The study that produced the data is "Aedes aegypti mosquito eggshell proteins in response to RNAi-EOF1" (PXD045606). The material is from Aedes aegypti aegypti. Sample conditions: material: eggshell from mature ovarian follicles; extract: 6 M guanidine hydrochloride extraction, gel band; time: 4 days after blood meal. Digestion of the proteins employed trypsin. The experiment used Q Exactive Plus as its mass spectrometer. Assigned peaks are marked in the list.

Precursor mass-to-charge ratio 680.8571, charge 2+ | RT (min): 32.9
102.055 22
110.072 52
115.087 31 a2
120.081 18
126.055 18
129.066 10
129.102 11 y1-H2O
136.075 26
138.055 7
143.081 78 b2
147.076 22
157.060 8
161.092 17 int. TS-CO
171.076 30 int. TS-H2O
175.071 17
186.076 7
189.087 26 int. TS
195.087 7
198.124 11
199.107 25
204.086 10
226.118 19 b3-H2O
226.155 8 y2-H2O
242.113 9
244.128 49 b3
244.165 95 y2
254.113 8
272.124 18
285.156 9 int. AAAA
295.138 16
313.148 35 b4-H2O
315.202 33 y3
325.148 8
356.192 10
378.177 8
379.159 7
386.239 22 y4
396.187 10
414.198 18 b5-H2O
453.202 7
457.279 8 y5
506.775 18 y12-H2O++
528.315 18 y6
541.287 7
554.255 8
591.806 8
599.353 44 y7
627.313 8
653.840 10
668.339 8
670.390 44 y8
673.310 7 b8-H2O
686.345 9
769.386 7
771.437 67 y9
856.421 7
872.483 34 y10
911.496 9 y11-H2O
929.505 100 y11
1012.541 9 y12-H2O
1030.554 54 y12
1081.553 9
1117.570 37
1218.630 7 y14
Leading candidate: AATSTGTTAAAAAAPK (confident, 99%)
PTMs: none
Molecular formula: C56H97N17O22
Theoretical neutral mass: 1359.6994 Da
Backbone bonds with an ion: 13 of 15
Protein: Large ribosomal subunit protein eL28 (110675493, Q1HRJ1)
Species: Aedes aegypti
Residues the ladder does not order: P15-K16